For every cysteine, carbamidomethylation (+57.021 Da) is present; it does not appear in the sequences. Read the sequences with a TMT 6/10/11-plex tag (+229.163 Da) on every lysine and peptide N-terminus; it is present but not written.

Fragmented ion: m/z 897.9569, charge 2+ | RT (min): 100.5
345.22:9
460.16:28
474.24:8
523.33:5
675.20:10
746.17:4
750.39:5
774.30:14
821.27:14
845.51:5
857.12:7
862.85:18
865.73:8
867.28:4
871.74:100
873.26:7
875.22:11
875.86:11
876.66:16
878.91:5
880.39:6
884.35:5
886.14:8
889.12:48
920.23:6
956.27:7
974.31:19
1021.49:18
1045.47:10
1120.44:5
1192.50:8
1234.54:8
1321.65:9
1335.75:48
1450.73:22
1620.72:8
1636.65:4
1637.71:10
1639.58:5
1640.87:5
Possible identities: {"DDTNVTVAFEEAVR": 0.99}
Molecular formula: C74[13C]4H124N19[15N]O28 | Calculated monoisotopic mass: 1793.8998 Da | Precursor mass error: -0.3 ppm | Matched intensity: 58% | Cleavages seen: 10 of 13 | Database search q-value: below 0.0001 | Measured neutral mass: 1793.899 Da | Order not fixed by the main ion series: D1-D2, E11-V13
Peak labels:
ion	m/z
y4	474.24
y6 +FE	750.39
y7 +A	821.27
y8 +V	920.23
y9 +T	1021.49
y10 +V	1120.44
y11 +N	1234.54
y12 +T	1335.75
b2 +DD	460.16
b4 +TN	675.20
b5 +V	774.30
b6 +T	875.22
b7 +V	974.31
b8 +A	1045.47
b9 +F	1192.50
b10 +E	1321.65
b13 +EAV	1620.72
b7-H2O	956.27
a5	746.17
y3 or b1	345.22
y13 or b11	1450.73
precursor-H2O 2+	889.12

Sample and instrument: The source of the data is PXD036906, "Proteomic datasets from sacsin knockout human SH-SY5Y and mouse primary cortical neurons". Organism: Mus musculus. Peptides were generated by digestion with trypsin. Dissociation method: CID. Fragments were measured at unit resolution, so match them within 0.5 m/z.